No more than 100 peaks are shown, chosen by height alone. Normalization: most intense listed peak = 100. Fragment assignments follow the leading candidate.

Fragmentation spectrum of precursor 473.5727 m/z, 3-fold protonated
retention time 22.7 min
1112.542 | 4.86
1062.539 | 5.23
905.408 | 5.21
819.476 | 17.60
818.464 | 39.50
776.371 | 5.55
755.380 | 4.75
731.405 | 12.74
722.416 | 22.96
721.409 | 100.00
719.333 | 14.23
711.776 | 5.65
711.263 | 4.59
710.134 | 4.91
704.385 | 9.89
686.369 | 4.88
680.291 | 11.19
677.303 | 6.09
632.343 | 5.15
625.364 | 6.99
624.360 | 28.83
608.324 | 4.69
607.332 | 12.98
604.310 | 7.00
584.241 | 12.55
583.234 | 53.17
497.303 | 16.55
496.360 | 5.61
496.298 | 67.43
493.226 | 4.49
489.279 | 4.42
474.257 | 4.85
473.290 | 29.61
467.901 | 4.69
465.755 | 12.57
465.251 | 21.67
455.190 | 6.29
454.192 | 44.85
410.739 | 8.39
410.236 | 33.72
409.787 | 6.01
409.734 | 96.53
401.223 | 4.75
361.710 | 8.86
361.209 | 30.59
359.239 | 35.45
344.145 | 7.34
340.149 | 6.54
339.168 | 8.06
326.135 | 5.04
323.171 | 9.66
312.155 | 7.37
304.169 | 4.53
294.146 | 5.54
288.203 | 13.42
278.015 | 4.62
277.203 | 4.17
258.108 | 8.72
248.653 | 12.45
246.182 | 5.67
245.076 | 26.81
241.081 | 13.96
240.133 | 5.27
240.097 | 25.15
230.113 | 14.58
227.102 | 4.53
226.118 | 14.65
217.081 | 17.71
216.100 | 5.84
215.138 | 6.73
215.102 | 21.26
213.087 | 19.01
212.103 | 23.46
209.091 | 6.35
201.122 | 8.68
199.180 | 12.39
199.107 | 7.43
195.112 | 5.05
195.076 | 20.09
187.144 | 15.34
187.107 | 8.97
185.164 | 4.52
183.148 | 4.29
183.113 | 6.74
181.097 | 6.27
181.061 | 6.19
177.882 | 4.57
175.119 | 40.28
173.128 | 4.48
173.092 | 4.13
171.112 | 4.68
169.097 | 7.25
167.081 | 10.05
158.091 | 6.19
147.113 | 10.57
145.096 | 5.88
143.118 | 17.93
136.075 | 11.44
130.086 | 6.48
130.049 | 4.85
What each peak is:
ion	m/z
y6	721.409
y7++	409.734
y4	496.298
b5-H2O	583.234
b4-H2O	454.192
y1	175.119
y7	818.464
y3	359.239
y7++ M+1	410.236
y6++	361.209
y5	624.360
int(DE)	245.076
b2-H2O	240.097
y6 M+1	722.416
y8-H2O++	465.251
int(VD)	215.102
int(DE-CO)	217.081
y4 M+1	497.303
int(PQ)	226.118
a2	230.113
b2-NH3	241.081
y2	288.203
y5-NH3	607.332
y8-H2O++ M+1	465.755
b5-H2O M+1	584.241
y4++	248.653
b6-H2O	680.291
y6-NH3	704.385
int(PPQ)	323.171
int(VD-CO)	187.107
y6++ M+1	361.710
b2	258.108
y7++ M+2	410.739
b3-H2O	339.168
int(EP-CO)	199.107
int(EVD)	344.145
y5 M+1	625.364
b3-NH3	340.149
int(EP-H2O)	209.091
y1-NH3	158.091
y9	1062.539
b8-H2O	905.408
int(PP)	195.112
int(EVD-H2O)	326.135
y7-NH3++	401.223
precursor-NH3+++	467.901
y5-NH3++	304.169
int(EP)	227.102
Top hit: QEVDEPPQHALR 0.99
Error: +0.9 ppm
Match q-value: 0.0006
Protein: Phosphatidylethanolamine-binding protein 1 (Pebp1, P70296)
Protein positions: 15-26
Protein's organism: Mus musculus
Residues whose order the peaks leave open: Q1-E2, D4-E5

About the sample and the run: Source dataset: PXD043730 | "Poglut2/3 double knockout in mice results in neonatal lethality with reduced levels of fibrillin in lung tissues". Taxon: Mus musculus. The protein sample was treated with trypsin for digestion. Which instrument and fragmentation? Q Exactive and HCD.